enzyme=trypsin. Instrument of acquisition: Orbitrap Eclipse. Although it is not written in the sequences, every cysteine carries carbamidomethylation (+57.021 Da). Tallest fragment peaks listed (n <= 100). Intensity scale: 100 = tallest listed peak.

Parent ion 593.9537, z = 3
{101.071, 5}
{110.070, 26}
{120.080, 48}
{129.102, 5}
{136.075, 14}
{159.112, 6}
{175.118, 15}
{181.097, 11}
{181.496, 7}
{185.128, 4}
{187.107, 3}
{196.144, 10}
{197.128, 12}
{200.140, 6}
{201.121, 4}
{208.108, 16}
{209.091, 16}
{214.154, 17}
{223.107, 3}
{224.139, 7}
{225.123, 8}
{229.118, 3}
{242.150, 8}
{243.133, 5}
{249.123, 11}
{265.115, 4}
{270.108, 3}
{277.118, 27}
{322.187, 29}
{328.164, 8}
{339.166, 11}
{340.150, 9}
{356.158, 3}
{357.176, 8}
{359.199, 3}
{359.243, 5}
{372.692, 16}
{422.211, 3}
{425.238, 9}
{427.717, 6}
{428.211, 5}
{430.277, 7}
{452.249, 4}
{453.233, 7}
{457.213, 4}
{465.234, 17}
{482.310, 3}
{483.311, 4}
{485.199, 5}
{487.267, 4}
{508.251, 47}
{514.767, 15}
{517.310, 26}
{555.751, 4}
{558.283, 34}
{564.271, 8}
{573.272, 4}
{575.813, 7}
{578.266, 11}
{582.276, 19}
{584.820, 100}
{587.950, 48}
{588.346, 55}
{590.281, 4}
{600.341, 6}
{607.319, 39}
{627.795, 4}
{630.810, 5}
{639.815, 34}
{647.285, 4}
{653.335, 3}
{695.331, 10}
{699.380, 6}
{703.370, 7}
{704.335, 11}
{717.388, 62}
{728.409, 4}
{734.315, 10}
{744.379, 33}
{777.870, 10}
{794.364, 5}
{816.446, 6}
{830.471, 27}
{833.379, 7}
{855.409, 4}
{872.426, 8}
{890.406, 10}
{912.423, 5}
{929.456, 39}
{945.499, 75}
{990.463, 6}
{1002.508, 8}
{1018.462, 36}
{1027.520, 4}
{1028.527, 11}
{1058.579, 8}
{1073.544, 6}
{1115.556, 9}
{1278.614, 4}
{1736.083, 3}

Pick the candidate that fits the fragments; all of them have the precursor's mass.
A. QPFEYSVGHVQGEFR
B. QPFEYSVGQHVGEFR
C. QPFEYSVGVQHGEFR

QPFEYSVGQHVGEFR, option B. Count of matched b and y ions: 14 for A, 16 for B and 14 for C.

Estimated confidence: near certain
Assignments: imm. F 120.080, parent-H2O 3+ 587.950, y4 508.251, y5 607.319, y8 929.456, b9-H2O 1018.462, y10 2+ 558.283, y11 2+ 639.815, y6 744.379, y2 322.187, int. FE 277.118, imm. H 110.070, y8 2+ 465.234, y6 2+ 372.692, b2-H2O 208.108, b2-NH3 209.091, y1 175.118, y9 2+ 514.767, imm. Y 136.075, int. FE-CO 249.123, y12 2+ 704.335, b10-H2O 2+ 578.266, y9 1028.527, y12-H2O 2+ 695.331, y13 2+ 777.870, b8-H2O 890.406, b6-H2O 734.315, y10 1115.556, b7-H2O 833.379, y7-H2O 2+ 427.717, int. SV-CO 159.112, y8-NH3 912.423, y7-NH3 2+ 428.211, a1 101.071, b14-H2O 2+ 794.364, y11-H2O 2+ 630.810, b4-NH3 485.199, b5-H2O 647.285, b11-H2O 2+ 627.795, y11 1278.614, y7-NH3 855.409, int. SV 187.107, b3-NH3 356.158
Probably mixed in: QLDLEASAALR (2+, m/z 593.82): b2 242.150, b3 357.176, y3 359.243, y4 430.277, y5 517.310, y6 588.346, y7 717.388, y8 830.471, y9 945.499, y10 1058.579